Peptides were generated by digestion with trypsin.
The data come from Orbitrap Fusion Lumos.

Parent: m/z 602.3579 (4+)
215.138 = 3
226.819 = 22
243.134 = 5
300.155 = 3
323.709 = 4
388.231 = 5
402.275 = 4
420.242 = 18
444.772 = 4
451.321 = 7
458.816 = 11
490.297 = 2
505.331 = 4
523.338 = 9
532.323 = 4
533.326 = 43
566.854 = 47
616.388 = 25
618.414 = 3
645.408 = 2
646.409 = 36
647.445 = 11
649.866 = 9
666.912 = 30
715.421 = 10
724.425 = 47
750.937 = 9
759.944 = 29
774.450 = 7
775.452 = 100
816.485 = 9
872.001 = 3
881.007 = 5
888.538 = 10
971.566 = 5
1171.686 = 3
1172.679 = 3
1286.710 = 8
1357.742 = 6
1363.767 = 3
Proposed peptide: (+304.21)-DILELADTVSELRPVK(+304.21) (firm)
Chemical formula: C95[13C]14H186N22[15N]4O33
Intensity explained: 85%
Annotation: 215.14 = LE-CO internal; 243.13 = LE internal; 300.16 = LAD internal; 402.28 = y4²⁺; 420.24 = b1; 451.32 = y1; 458.82 = y5²⁺; 505.33 = a2; 523.34 = y6²⁺; 533.33 = b2; 566.85 = y7²⁺; 616.39 = y8²⁺; 618.41 = a3; 646.41 = b3; 647.45 = y3; 666.91 = y9²⁺; 715.42 = y10-H2O²⁺; 724.43 = y10²⁺; 750.94 = y11-H2O²⁺; 759.94 = y11²⁺; 775.45 = b4; 816.49 = y12²⁺; 872.00 = y13-H2O²⁺; 881.01 = y13²⁺; 888.54 = b5